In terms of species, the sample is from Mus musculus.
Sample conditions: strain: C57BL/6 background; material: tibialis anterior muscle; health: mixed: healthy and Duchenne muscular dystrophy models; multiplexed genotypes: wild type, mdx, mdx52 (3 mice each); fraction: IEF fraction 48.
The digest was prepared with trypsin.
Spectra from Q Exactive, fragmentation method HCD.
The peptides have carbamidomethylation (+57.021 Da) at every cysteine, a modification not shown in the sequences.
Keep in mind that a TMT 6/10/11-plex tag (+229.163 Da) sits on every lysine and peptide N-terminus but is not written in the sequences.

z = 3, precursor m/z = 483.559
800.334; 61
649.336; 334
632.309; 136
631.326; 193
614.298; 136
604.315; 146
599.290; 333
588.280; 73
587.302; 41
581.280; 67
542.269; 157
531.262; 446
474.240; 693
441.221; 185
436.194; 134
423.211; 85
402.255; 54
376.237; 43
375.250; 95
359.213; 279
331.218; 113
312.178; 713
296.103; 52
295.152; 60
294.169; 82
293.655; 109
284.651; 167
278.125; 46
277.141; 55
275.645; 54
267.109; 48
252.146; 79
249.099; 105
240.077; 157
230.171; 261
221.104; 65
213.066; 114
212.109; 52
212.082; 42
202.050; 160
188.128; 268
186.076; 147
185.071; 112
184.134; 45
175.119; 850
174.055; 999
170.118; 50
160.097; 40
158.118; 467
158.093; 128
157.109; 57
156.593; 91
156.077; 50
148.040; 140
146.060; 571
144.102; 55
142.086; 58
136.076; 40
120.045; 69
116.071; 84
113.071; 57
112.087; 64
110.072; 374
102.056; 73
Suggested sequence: EDGTW(diox)GTEHR
Conf.: 0.90
Mods: dioxidation on W5
Calculated monoisotopic mass: 1447.6531 Da
Backbone bonds with an ion: 9 of 9
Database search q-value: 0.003
Protein: Galectin-1 (Lgals1, P16045)
Residues: 65-74
Taxon: Mus musculus
Neutral mass: 1447.655 Da
Order not shown by the fragments: none
Fragment assignments: {"175.12": "y1 +R", "312.18": "y2 +H", "156.59": "y2++", "441.22": "y3 +E", "542.27": "y4 +T", "599.29": "y5 +G", "359.21": "b1 +E", "474.24": "b2 +D", "531.26": "b3 +G", "632.31": "b4 +T", "157.11": "y1-H2O", "158.09": "y1-NH3", "294.17": "y2-H2O", "295.15": "y2-NH3", "423.21": "y3-H2O", "212.11": "y3-H2O++", "581.28": "y5-H2O", "800.33": "y6-NH3", "614.30": "b4-H2O", "331.22": "a1", "604.32": "a4", "249.10": "EH-H2O internal", "267.11": "EH internal", "102.06": "immonium E", "110.07": "immonium H", "112.09": "immonium R-NH3", "230.17": "tag ion"}